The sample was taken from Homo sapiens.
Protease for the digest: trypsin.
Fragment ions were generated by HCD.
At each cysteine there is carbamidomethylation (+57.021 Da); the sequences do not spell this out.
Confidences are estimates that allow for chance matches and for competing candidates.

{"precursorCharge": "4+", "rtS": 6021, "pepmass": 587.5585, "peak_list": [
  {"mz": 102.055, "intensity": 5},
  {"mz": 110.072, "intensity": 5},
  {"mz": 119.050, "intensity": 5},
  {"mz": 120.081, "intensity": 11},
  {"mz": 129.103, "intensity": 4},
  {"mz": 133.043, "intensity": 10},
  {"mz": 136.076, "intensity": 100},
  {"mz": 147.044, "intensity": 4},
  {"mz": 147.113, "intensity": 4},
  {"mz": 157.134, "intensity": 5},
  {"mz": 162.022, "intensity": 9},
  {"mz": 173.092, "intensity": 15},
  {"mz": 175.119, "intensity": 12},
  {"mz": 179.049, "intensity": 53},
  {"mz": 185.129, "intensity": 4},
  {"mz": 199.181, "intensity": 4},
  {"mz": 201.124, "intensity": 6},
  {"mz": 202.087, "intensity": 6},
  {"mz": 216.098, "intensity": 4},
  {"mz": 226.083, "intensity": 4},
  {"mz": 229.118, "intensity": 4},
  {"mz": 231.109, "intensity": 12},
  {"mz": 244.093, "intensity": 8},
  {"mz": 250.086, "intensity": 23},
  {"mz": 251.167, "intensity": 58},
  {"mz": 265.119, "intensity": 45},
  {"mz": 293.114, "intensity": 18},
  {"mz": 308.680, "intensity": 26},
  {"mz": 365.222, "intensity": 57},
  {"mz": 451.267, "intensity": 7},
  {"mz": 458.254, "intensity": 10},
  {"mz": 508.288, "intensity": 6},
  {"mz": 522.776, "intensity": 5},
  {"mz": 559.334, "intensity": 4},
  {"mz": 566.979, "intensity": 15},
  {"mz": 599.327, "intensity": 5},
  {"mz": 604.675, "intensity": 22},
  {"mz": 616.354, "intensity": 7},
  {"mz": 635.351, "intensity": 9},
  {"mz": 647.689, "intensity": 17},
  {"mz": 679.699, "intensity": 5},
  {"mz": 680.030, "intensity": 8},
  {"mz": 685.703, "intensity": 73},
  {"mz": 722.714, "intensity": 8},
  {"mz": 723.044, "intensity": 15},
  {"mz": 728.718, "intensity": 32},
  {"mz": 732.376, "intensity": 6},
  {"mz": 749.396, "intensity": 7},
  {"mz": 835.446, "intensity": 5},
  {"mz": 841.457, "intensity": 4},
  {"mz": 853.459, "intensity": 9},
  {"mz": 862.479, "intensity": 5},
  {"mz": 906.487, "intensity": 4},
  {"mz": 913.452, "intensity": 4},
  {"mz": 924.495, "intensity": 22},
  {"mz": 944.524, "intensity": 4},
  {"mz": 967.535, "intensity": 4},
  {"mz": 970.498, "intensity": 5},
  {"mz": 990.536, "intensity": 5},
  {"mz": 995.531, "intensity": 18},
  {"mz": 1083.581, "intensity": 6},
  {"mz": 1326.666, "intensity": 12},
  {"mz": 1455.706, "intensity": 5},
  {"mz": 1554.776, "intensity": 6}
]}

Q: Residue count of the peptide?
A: 20 residues.

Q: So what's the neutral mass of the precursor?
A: The expression (m/z − 1.00728) × 4 evaluates to 2346.205 Da.

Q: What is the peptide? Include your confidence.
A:
#1 YENELALRQSVEADIN[Deamidated]GLRR, firm

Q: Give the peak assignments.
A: 175.119 y1, 251.167 y4(2+), 616.354 y5, 308.680 y5(2+), 365.222 y6(2+), 458.254 y8(2+), 522.776 y9(2+), 566.979 y15(3+), 604.675 y16(3+), 647.689 y17(3+), 685.703 y18(3+), 728.718 y19(3+), 293.114 b2, 599.327 y5-17, 749.396 y13-17(2+), 841.457 y15-17(2+), 265.119 a2, 157.134 int(LA-28), 185.129 int(LA), 201.124 int(VE-28), 216.098 int(QS), 226.083 int(EN-18), 229.118 int(VE), 244.093 int(EN), 102.055 immonium E, 136.076 immonium Y

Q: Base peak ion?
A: m/z 136.076 represents immonium Y, namely the immonium ion of tyrosine.